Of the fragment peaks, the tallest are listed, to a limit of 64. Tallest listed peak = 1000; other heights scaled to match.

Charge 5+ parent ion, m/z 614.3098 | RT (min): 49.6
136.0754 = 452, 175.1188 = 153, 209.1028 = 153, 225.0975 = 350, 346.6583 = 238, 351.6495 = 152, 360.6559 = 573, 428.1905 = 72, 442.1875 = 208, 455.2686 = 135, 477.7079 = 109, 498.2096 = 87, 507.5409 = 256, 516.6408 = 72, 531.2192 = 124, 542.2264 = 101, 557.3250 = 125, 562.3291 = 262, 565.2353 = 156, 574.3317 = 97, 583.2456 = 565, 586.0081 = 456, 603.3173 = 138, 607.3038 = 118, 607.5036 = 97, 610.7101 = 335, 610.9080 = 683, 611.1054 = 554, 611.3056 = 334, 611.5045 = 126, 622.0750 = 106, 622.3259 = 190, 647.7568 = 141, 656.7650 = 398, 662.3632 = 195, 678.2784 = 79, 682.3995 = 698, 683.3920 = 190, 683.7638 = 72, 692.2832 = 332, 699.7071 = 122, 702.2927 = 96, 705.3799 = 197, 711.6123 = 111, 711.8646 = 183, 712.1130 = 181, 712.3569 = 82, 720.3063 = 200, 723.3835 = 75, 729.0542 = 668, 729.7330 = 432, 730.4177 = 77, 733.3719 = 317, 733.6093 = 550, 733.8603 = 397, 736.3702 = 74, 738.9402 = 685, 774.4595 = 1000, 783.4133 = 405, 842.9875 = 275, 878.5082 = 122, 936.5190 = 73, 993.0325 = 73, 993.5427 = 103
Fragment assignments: 774.4595 = y14²⁺, 682.3995 = y12²⁺, 738.9402 = y13²⁺, 610.9080 = precursor-NH3⁵⁺, 729.0542 = y20³⁺, 360.6559 = b7²⁺, 583.2456 = b6, 611.1054 = precursor-NH3⁵⁺ iso1, 586.0081 = y16³⁺, 136.0754 = immonium Y, 783.4133 = y21³⁺, 656.7650 = b12²⁺, 225.0975 = b2, 610.7101 = precursor-H2O⁵⁺, 611.3056 = precursor-NH3⁵⁺ iso2, 692.2832 = b13²⁺, 842.9875 = y15²⁺, 562.3291 = y15³⁺, 507.5409 = b14³⁺, 442.1875 = b8²⁺, 720.3063 = b7, 705.3799 = y19³⁺, 662.3632 = y18³⁺, 565.2353 = b6-H2O, 175.1188 = y1, 209.1028 = internal-AH, 351.6495 = b7-H2O²⁺, 647.7568 = b12-H2O²⁺, 603.3173 = y5, 455.2686 = y12³⁺, 611.5045 = precursor-NH3⁵⁺ iso3, 557.3250 = y10²⁺, 531.2192 = b15³⁺, 878.5082 = y16²⁺, 477.7079 = b9²⁺, 993.5427 = y18²⁺ iso1, 542.2264 = b10²⁺, 702.2927 = b7-H2O, 730.4177 = y13-NH3²⁺, 993.0325 = y18²⁺, 683.7638 = b13-NH3²⁺, 516.6408 = y14³⁺
Suggested sequence: HSGVSDHYAENDAHALHLARVAISNLNR
Probability correct: 99%
Mods: none
Elemental formula: C130H203N45O42
Intensity explained: 76%
Protein match: Propionyl CoA carboxylase beta subunit (lpg1827, Q5ZUH1)
Position in protein: 241-268
Species: Legionella pneumophila
Observed mass: 3066.513 Da
Stretches of unproven order: H1-S2, G3-D6, N11-D12, H17-L18, A19-I23, S24-N27

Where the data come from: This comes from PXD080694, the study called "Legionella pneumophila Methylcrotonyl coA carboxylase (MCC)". The study's record names Legionella pneumophila subsp. pneumophila and Legionella pneumophila subsp. pneumophila str. Philadelphia 1. The sample: strain: Philadelphia 1 (ATCC 33152); extract: StrepXT affinity purification, SDS-PAGE gel band. Digestion: trypsin. What were the spectra measured on? Orbitrap Exploris 240.